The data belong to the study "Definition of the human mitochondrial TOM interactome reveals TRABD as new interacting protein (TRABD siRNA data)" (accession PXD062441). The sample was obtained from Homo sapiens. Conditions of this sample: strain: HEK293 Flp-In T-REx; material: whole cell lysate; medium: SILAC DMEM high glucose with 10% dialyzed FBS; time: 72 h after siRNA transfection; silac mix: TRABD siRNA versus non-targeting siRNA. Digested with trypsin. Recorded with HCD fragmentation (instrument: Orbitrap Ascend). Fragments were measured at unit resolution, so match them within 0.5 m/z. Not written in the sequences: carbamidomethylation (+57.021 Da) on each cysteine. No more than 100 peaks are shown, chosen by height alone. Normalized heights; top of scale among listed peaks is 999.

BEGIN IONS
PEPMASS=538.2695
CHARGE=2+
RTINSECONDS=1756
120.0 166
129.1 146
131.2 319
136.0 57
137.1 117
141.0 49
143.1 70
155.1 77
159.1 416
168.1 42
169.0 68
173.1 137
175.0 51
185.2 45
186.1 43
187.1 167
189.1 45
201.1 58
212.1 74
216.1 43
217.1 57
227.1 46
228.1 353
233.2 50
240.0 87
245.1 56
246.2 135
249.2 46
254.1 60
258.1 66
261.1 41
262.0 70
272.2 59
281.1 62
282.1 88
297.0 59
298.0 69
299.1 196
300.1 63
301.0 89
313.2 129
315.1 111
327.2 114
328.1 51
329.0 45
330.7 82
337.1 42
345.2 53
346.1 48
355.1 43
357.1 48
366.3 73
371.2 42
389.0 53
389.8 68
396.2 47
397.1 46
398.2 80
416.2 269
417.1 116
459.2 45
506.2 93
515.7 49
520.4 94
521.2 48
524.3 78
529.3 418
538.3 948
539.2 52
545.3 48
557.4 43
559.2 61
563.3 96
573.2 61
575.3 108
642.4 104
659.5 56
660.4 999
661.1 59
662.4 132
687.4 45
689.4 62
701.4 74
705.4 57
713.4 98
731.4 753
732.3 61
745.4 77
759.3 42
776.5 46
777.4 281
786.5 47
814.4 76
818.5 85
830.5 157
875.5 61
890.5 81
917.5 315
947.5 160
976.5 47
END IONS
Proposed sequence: SASVAPFTCK[Label:13C(6)15N(2)] - 0.99
Molecular formula: C40[13C]6H74N10[15N]2O15S | Calculated monoisotopic mass: 1074.5259 Da | Explained intensity: 46% | Organism: Homo sapiens | Observed mass: 1074.524 Da
Peak annotations: 660.4 y5, 731.4 y6, 529.3 prec-H2O^2, 159.1 b2, 228.1 b3-H2O, 131.2 a2, 917.5 y8, 416.2 y3 or b5, 120.0 imm F, 830.5 y7, 246.2 b3, 137.1 y1-H2O, 327.2 b4-H2O, 315.1 y2, 642.4 b7-H2O or y5-H2O, 713.4 y6-H2O, 563.3 y4, 330.7 y5^2, 398.2 b5-H2O or y3-H2O, 155.1 y1, 732.3 y6+i, 345.2 b4, 545.3 y4-H2O